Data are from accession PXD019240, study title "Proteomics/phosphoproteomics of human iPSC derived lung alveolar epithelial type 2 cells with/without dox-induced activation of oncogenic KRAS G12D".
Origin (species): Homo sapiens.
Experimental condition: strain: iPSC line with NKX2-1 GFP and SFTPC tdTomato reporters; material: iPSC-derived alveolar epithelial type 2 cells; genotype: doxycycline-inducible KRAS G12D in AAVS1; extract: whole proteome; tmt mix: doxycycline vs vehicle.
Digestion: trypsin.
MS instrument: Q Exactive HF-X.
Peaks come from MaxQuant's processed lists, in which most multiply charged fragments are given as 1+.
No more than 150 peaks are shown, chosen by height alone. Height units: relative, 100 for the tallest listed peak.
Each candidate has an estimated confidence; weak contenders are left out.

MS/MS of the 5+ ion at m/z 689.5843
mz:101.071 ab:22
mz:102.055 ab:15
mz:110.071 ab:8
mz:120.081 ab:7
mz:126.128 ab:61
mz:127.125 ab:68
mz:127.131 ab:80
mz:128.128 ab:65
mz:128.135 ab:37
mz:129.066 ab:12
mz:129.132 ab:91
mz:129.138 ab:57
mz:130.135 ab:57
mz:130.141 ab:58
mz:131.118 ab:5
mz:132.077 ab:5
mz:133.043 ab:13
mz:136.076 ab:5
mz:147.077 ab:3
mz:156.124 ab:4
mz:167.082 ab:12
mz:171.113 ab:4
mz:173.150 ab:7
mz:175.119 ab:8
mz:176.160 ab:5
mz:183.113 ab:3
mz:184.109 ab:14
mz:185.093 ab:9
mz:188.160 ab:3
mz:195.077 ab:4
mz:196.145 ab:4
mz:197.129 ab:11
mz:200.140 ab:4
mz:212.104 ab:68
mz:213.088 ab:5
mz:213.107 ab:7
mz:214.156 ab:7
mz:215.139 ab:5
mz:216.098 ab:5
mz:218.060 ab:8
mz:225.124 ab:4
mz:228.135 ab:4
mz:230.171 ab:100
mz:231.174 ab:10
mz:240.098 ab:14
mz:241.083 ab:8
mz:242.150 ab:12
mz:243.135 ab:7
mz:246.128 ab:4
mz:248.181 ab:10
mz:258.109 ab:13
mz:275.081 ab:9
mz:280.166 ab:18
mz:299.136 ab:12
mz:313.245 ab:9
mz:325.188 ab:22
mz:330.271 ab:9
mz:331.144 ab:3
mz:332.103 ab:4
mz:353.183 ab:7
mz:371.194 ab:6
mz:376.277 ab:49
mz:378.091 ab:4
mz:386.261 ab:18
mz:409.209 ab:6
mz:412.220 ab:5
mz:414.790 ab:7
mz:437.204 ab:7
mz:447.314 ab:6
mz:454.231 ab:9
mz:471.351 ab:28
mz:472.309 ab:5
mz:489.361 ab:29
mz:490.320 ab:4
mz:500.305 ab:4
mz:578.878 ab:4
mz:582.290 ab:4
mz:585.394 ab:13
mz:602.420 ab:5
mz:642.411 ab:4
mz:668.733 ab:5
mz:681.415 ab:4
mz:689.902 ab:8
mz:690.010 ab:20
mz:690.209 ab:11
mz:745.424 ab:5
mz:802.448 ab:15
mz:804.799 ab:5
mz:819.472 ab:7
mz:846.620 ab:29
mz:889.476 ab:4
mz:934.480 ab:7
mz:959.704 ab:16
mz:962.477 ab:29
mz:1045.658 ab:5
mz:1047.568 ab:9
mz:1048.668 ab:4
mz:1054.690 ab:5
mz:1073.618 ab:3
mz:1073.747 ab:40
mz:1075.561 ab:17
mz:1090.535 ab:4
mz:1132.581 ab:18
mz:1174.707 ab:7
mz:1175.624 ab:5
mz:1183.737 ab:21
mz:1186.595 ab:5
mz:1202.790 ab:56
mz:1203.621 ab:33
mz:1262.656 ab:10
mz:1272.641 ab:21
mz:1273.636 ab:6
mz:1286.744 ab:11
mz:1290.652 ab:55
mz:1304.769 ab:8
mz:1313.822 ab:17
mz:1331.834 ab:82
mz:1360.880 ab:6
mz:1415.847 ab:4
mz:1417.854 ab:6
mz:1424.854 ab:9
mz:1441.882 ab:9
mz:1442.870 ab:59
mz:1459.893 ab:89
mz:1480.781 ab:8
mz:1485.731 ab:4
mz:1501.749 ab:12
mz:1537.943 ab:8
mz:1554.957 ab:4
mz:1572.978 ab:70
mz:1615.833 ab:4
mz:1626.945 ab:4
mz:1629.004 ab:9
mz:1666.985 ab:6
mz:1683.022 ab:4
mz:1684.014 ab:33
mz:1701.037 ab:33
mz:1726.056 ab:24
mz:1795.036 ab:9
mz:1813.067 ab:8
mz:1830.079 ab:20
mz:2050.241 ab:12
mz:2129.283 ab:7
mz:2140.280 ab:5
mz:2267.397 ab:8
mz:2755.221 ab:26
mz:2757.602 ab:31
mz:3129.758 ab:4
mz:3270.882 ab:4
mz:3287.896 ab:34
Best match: LK(tmt)NC(cam)GC(cam)LGASPNLEQLQEENLK(tmt)LK(tmt) - 0.99
Molecular formula: C140[13C]12H258N37[15N]3O45S2
Calculated mass: 3442.8885 Da
Mass error: -1.0 ppm
Matched intensity: 77%
Bonds covered: 21 of 23
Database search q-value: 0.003
Protein match: Arginine--tRNA ligase, cytoplasmic (RARS1, P54136)
Taxon: Homo sapiens
Peak identities: 376.28 [y1], 489.36 [y2], 846.62 [y3], 959.70 [y4], 1073.75 [y5], 1202.79 [y6], 1331.83 [y7], 1459.89 [y8], 1572.98 [y9], 1701.04 [y10], 1830.08 [y11], 471.35 [b2], 585.39 [b3], 745.42 [b4], 802.45 [b5], 962.48 [b6], 1075.56 [b7], 1132.58 [b8], 1203.62 [b9], 1290.65 [b10], 1501.75 [b12], 1313.82 [y7-H2O], 1441.88 [y8-H2O], 1442.87 [y8-NH3], 1554.96 [y9-H2O], 1683.02 [y10-H2O], 1684.01 [y10-NH3], 1813.07 [y11-NH3], 1186.60 [b9-NH3], 1272.64 [b10-H2O], 934.48 [a6], 1047.57 [a7], 1175.62 [a9], 1262.66 [a10], 129.07 [GA internal], 167.08 [SP-H2O internal], 171.11 [LG internal], 184.11 [PN-CO internal], 185.09 [SP internal], 200.14 [NL-CO internal], 212.10 [PN internal], 214.16 [QL-CO internal], 215.14 [LE-CO internal], 216.10 [GAS internal], 218.06 [C(cam)G internal], 225.12 [LE-H2O internal], 228.14 [NL internal], 240.10 [EQ-H2O internal], 242.15 [QL internal], 243.14 [LE internal], 258.11 [EQ internal], 275.08 [NC(cam) internal], 299.14 [SPN internal], 325.19 [PNL internal], 331.14 [GC(cam)L internal], 332.10 [NC(cam)G internal], 353.18 [LEQ-H2O internal], 371.19 [LEQ internal], 378.09 [C(cam)GC(cam) internal], 412.22 [SPNL internal], 454.23 [PNLE internal], 472.31 [K(tmt)N internal], 582.29 [PNLEQ internal], 101.07 [imm Q], 102.06 [imm E], 133.04 [imm C(cam)], 230.17 [whole tag], 126.13 [reporter], 127.13 [reporter], 127.13 [reporter], 128.13 [reporter], 128.14 [reporter], 129.13 [reporter], 129.14 [reporter], 130.14 [reporter], 130.14 [reporter], 213.11 [PN internal M+1], 231.17 [whole tag M+1], 1273.64 [b10-H2O M+1]